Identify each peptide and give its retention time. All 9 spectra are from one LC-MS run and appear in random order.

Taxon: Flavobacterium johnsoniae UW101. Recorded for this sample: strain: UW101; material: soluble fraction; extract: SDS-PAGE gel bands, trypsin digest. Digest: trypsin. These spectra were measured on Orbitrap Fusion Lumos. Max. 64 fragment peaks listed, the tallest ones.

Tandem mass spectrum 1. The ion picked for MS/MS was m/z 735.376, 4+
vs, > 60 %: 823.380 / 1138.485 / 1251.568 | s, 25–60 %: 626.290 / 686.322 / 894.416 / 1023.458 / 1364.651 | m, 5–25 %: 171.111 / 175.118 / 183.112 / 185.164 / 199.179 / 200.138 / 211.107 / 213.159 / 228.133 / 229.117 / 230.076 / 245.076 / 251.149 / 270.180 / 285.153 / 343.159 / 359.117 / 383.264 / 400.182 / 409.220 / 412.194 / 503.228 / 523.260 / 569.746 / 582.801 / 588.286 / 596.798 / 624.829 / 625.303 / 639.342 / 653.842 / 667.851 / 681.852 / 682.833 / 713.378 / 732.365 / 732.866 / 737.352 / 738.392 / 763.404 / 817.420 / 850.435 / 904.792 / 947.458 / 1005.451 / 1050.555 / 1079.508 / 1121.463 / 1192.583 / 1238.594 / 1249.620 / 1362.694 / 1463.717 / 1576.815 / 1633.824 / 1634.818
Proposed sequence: INDEKLHLDNIGLVIIDEAHYNSFR
Reliability: 99%
Matched peaks: {"175.118": "y1", "409.220": "y3", "523.260": "y4", "686.322": "y5", "823.380": "y6", "412.194": "y6 2+", "894.416": "y7", "1023.458": "y8", "1138.485": "y9", "569.746": "y9 2+", "1251.568": "y10", "626.290": "y10 2+", "1364.651": "y11", "682.833": "y11 2+", "1463.717": "y12", "732.365": "y12 2+", "1576.815": "y13", "1633.824": "y14", "817.420": "y14 2+", "228.133": "b2", "343.159": "b3", "713.378": "b6", "850.435": "b7", "1192.583": "b10", "596.798": "b10 2+", "1362.694": "b12", "681.852": "b12 2+", "738.392": "b13 2+", "1005.451": "y8-H2O", "503.228": "y8-H2O 2+", "1121.463": "y9-NH3", "211.107": "b2-NH3", "588.286": "b10-NH3 2+", "200.138": "a2", "171.111": "internal IG", "185.164": "internal LV-CO", "213.159": "internal LV", "229.117": "internal LD", "230.076": "internal ND", "245.076": "internal DE", "251.149": "internal LH", "270.180": "internal GLV", "285.153": "internal NIG", "359.117": "internal NDE", "383.264": "internal IGLV", "400.182": "internal DNIG", "1634.818": "y14 isotope"}
Retention time: 39.1 min

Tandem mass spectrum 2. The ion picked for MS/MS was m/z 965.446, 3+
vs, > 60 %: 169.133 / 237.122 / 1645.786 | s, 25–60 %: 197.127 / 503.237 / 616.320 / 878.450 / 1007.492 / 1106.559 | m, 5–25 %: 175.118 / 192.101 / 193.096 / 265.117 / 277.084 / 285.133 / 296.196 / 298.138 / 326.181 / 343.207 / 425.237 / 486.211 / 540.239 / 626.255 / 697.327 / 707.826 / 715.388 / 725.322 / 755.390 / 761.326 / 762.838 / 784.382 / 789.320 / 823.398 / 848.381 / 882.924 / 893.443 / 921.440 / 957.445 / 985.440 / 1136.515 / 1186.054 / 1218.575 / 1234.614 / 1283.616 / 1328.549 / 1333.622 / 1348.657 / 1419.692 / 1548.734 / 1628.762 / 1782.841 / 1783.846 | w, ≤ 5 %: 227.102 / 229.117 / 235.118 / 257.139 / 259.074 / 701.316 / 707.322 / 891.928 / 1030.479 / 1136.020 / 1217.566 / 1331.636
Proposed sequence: TYPVVEM[+15.9949]EFHPEANQVEYVIC[+57.0215]PAR
Reliability: 99%
Matched peaks: {"175.118": "y1", "343.207": "y3", "503.237": "y4", "616.320": "y5", "715.388": "y6", "878.450": "y7", "1007.492": "y8", "1106.559": "y9", "1234.614": "y10", "1348.657": "y11", "1419.692": "y12", "1548.734": "y13", "1645.786": "y14", "823.398": "y14 2+", "1782.841": "y15", "891.928": "y15 2+", "265.117": "b2", "326.181": "y3-NH3", "486.211": "y4-NH3", "1331.636": "y11-NH3", "1628.762": "y14-NH3", "882.924": "y15-H2O 2+", "237.122": "a2", "169.133": "internal PV-CO", "197.127": "internal PV", "227.102": "internal PE", "229.117": "internal VE", "235.118": "internal HP", "257.139": "internal FH-CO", "259.074": "internal EM[+15.9949]-H2O", "277.084": "internal EM[+15.9949]", "285.133": "internal FH", "296.196": "internal PVV", "298.138": "internal PEA", "425.237": "internal PVVE", "540.239": "internal PEANQ", "701.316": "internal PVVEM[+15.9949]E", "1783.846": "y15 isotope"}
Retention time: 36.9 min

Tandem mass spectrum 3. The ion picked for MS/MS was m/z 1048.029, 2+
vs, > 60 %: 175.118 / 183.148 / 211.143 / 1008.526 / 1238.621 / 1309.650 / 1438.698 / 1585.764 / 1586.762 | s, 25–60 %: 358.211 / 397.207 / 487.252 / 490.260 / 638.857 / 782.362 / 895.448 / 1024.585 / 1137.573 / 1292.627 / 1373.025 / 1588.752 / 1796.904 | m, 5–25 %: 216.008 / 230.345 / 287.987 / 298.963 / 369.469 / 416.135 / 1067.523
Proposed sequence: ADIPLFEATEIIYESIDR
Reliability: 99%
Matched peaks: {"175.118": "y1", "490.260": "y4", "782.362": "y6", "895.448": "y7", "1008.526": "y8", "1137.573": "y9", "1238.621": "y10", "1309.650": "y11", "1438.698": "y12", "1585.764": "y13", "397.207": "b4", "1292.627": "y11-NH3", "183.148": "internal IP-CO", "211.143": "internal IP", "358.211": "internal PLF", "487.252": "internal PLFE", "1586.762": "y13 isotope"}
Retention time: 53.6 min

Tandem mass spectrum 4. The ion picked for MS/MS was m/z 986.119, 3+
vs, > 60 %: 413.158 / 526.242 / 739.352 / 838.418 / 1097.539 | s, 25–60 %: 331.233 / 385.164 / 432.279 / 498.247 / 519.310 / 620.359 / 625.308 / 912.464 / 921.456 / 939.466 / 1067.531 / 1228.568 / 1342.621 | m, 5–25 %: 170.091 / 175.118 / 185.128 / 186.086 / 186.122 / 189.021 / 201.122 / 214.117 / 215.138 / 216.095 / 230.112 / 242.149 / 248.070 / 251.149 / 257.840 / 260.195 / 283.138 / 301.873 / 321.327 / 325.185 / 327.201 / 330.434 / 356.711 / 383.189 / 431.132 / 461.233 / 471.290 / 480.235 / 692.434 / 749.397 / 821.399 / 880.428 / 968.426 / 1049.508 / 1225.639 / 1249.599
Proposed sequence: SGMHIVNVTQC[+57.0215]SGGSVNMGQYETSTALK
Reliability: 99%
Matched peaks: {"260.195": "y2", "331.233": "y3", "432.279": "y4", "519.310": "y5", "620.359": "y6", "749.397": "y7", "912.464": "y8", "1097.539": "y10", "1228.568": "y11", "1342.621": "y12", "413.158": "b4", "526.242": "b5", "625.308": "b6", "739.352": "b7", "838.418": "b8", "939.466": "b9", "1067.531": "b10", "821.399": "b8-NH3", "921.456": "b9-H2O", "461.233": "b9-H2O 2+", "1049.508": "b10-H2O", "385.164": "a4", "498.247": "a5", "185.128": "internal AL", "186.086": "internal GQ", "186.122": "internal VN-CO", "201.122": "internal VT", "214.117": "internal VN", "230.112": "internal TQ", "248.070": "internal C[+57.0215]S", "251.149": "internal HI", "327.201": "internal IVN"}
Retention time: 32.6 min

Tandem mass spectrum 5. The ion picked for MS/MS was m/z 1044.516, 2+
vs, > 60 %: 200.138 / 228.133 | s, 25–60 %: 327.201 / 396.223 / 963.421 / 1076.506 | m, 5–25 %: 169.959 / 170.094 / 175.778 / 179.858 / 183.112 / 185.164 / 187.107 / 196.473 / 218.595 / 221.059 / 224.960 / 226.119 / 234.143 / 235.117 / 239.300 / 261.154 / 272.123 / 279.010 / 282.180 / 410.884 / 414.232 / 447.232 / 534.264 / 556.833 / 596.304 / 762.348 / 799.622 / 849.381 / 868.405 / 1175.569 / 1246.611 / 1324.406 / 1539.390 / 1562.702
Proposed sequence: NLVSIDAEAVINSNNSWNK
Reliability: 99%
Matched peaks: {"261.154": "y2", "447.232": "y3", "534.264": "y4", "762.348": "y6", "849.381": "y7", "963.421": "y8", "1076.506": "y9", "1175.569": "y10", "1246.611": "y11", "228.133": "b2", "327.201": "b3", "414.232": "b4", "396.223": "b4-H2O", "200.138": "a2", "187.107": "internal VS", "272.123": "internal AEA"}
Retention time: 39.1 min

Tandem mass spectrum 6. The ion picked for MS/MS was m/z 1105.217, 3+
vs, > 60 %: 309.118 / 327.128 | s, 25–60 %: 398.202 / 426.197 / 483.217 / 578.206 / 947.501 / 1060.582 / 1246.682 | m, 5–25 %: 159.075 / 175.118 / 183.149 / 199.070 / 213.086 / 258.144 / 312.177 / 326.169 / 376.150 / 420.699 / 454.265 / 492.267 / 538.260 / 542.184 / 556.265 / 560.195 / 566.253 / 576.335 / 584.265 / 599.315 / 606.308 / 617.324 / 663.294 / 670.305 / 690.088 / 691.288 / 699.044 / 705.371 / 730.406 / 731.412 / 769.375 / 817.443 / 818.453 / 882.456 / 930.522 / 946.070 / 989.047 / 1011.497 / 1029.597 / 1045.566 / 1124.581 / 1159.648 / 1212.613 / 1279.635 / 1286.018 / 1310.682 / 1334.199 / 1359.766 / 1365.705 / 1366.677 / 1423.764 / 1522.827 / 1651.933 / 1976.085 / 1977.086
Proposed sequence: [-17.0265]-QSQVGTPDYSDLPLDKYISVIEIVNPM[+15.9949]HR
Reliability: 99%
Matched peaks: {"175.118": "y1", "312.177": "y2", "556.265": "y4", "670.305": "y5", "769.375": "y6", "882.456": "y7", "1011.497": "y8", "1124.581": "y9", "1310.682": "y11", "1423.764": "y12", "199.070": "b2", "327.128": "b3", "426.197": "b4", "483.217": "b5", "584.265": "b6", "492.267": "y4-CH4SO", "606.308": "y5-CH4SO", "705.371": "y6-CH4SO", "818.453": "y7-CH4SO", "947.501": "y8-CH4SO", "1060.582": "y9-CH4SO", "1159.648": "y10-CH4SO", "1246.682": "y11-CH4SO", "1359.766": "y12-CH4SO", "1522.827": "y13-CH4SO", "1976.085": "y17-CH4SO", "309.118": "b3-H2O", "566.253": "b6-H2O", "398.202": "a4", "159.075": "internal GT", "213.086": "internal PD", "258.144": "internal VGT", "326.169": "internal DLP", "376.150": "internal PDY", "454.265": "internal PLDK", "578.206": "internal PDYSD", "617.324": "internal PLDKY", "691.288": "internal PDYSDL", "730.406": "internal PLDKYI", "1977.086": "y17-CH4SO isotope"}
Retention time: 47.9 min

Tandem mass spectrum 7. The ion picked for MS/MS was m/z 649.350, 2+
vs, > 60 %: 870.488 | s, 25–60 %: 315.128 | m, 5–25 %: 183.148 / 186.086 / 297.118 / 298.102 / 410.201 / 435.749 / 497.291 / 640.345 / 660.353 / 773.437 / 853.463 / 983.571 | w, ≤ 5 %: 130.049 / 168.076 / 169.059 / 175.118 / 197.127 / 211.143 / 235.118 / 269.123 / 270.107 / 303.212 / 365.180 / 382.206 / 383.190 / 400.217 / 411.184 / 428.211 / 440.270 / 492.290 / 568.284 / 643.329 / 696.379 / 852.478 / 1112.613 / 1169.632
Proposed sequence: QGEIPIYGHKR
Reliability: 99%
Matched peaks: {"175.118": "y1", "303.212": "y2", "440.270": "y3", "497.291": "y4", "660.353": "y5", "773.437": "y6", "870.488": "y7", "435.749": "y7 2+", "983.571": "y8", "492.290": "y8 2+", "1112.613": "y9", "1169.632": "y10", "186.086": "b2", "315.128": "b3", "428.211": "b4", "643.329": "y5-NH3", "853.463": "y7-NH3", "168.076": "b2-H2O", "169.059": "b2-NH3", "297.118": "b3-H2O", "298.102": "b3-NH3", "410.201": "b4-H2O", "411.184": "b4-NH3", "400.217": "a4", "640.345": "prec-H2O 2+", "183.148": "internal IP-CO", "211.143": "internal IP", "568.284": "internal PIYGH", "696.379": "internal PIYGHK"}
Retention time: 21.7 min

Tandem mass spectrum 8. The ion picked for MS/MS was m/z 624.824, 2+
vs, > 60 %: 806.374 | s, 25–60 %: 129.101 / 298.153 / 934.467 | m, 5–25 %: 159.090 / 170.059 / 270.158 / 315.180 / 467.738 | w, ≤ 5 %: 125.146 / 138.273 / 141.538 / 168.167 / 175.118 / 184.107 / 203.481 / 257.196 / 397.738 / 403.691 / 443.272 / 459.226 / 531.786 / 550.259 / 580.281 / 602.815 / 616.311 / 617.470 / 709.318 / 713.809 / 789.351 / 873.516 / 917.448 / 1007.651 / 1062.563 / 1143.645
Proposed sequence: WKKPENQYR
Reliability: 99%
Matched peaks: {"175.118": "y1", "580.281": "y4", "709.318": "y5", "806.374": "y6", "403.691": "y6 2+", "934.467": "y7", "467.738": "y7 2+", "1062.563": "y8", "531.786": "y8 2+", "315.180": "b2", "443.272": "b3", "789.351": "y6-NH3", "917.448": "y7-NH3", "459.226": "y7-NH3 2+", "298.153": "b2-NH3", "616.311": "prec-NH3 2+", "257.196": "internal KK", "159.090": "imm(W)"}
Retention time: 17.8 min

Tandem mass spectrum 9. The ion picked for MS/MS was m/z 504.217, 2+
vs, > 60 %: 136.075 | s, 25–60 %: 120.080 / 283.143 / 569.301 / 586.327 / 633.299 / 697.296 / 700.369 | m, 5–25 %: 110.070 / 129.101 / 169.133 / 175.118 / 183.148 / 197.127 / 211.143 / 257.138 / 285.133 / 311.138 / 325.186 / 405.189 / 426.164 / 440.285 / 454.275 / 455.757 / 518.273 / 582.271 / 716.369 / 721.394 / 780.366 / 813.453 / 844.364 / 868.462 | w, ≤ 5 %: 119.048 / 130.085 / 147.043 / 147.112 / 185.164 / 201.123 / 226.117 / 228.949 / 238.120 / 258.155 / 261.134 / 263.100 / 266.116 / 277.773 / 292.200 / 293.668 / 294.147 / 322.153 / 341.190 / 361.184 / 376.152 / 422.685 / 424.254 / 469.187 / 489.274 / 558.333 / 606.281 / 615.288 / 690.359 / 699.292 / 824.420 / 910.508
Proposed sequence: YFDIM[+15.9949]M[+15.9949]R
Reliability: 99%
Matched peaks: {"175.118": "y1", "322.153": "y2", "469.187": "y3", "582.271": "y4", "697.296": "y5", "844.364": "y6", "422.685": "y6 2+", "311.138": "b2", "426.164": "b3", "258.155": "y2-CH4SO", "405.189": "y3-CH4SO", "518.273": "y4-CH4SO", "633.299": "y5-CH4SO", "780.366": "y6-CH4SO", "283.143": "a2", "376.152": "internal DIM[+15.9949]", "120.080": "imm(F)", "136.075": "imm(Y)"}
Retention time: 28.3 min